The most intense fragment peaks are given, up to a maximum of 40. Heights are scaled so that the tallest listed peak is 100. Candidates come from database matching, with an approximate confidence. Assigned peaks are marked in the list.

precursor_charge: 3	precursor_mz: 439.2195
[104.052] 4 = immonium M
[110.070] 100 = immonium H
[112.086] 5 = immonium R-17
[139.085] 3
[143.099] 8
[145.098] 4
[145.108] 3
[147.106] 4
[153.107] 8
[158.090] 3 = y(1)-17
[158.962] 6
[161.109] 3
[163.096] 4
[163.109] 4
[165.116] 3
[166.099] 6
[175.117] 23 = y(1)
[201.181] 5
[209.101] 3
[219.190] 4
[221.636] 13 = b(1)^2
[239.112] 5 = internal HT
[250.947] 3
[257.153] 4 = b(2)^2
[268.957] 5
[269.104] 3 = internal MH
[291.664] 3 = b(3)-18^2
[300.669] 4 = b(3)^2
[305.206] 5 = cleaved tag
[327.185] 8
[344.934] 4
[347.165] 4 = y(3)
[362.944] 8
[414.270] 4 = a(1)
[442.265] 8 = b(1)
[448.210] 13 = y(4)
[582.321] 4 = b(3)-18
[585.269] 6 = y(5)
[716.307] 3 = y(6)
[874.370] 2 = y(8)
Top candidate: [iTRAQ8plex]-HASMHTGDR
Estimated confidence: confident, 99%
Modified residues: an iTRAQ 8-plex tag on the N-terminus; Elemental formula: C46[13C]7H86N19[15N]O17S; Calculated monoisotopic mass: 1314.6406 Da; Intensity explained: 70%; Observed mass: 1314.637 Da

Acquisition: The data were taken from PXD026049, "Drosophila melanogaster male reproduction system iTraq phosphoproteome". The sample material stems from Drosophila melanogaster. Conditions of this sample: material: male reproductive system (testis, accessory gland, ejaculatory duct, ejaculatory bulb); extract: TiO2 phosphopeptide enrichment; mixed conditions: Wolbachia wMel-infected and uninfected males, 3 replicates each. The digesting enzyme was trypsin. These are HCD spectra acquired on Q Exactive HF.